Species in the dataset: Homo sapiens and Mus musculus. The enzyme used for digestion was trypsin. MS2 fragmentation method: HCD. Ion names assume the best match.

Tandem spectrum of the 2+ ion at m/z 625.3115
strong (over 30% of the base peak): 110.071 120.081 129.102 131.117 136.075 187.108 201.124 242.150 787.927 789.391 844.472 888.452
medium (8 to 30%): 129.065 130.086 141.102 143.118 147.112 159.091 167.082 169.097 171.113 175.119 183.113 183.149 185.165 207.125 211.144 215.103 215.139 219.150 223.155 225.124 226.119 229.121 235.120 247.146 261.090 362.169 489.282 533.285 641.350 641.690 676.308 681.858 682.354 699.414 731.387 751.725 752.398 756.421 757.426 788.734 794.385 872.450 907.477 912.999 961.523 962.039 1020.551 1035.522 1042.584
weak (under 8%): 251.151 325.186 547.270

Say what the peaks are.
175.12: y1 +R
547.27: y4 +EWG
676.31: y5 +E
789.39: y6 +I
888.45: y7 +V
1035.52: y8 +F
215.10: b2 +DV
362.17: b3 +F
187.11: a2
120.08: F immonium
159.09: W immonium

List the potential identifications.
DVFVIEEWGR (prob. 99%)

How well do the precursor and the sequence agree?
The calculated m/z is 625.3142, so the error is -4.3 ppm.

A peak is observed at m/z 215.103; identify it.
The signal at m/z 215.103 corresponds to b2, namely the first 2 residues (DV), charge 1+.

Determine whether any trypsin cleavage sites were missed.
No missed sites.

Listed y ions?
y1, y4, y5, y6, y7 and y8.